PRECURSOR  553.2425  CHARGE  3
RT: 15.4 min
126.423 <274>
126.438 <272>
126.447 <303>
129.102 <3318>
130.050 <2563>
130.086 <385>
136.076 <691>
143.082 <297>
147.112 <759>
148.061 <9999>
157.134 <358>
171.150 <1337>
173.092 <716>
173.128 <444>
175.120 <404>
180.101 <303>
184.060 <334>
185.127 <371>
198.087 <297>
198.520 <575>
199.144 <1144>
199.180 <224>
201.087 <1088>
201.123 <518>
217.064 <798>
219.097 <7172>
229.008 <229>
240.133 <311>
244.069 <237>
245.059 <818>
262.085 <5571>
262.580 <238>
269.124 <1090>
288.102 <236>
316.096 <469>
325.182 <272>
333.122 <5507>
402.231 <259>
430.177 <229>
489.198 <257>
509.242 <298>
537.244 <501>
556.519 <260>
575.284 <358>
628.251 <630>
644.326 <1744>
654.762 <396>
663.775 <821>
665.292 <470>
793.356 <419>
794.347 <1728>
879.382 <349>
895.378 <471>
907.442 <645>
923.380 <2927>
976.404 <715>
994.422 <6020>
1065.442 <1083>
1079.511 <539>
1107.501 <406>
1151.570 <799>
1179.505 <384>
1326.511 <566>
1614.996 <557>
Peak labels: y(1) +E = 148.061; y(2) +A = 219.097; b(2) +M(+15.99)N = 262.085; b(3) +A = 333.122; b(4) +P = 430.177; b(11)++ = 628.251; b(12)++ +A = 663.775; y(1)-H2O = 130.050; y(2)-H2O = 201.087; b(2)-CH4SO = 198.087; b(2)-NH3 = 245.059; b(3)-CH4SO = 269.124; b(3)-NH3 = 316.096; b(12)-H2O++ = 654.762; int(AI-CO) = 157.134; int(AI) = 185.127; int(PSQSH) = 537.244
Rank 1: M(+15.99)NAPSQSHQEEAIAE - 99%
PTMs: oxidation on M1
Monoisotopic mass: 1656.7050 Da
Precursor error: +0.4 ppm
Share of listed intensity explained: 51%
Bond coverage: 7 of 14
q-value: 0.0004
Measured neutral mass: 1656.706 Da
Stretches of unproven order: M1-N2, S5-E11

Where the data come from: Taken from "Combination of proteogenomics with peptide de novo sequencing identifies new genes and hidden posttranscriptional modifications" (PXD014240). The sample material stems from Sordaria macrospora. The sample: strain: R19027 (wild type); genotype: wild type; genome: PRJNA391581; material: mycelium; time: 7 days; medium: BMM liquid medium; method: trypsin digestion, pH 8. The protein sample was treated with trypsin for digestion.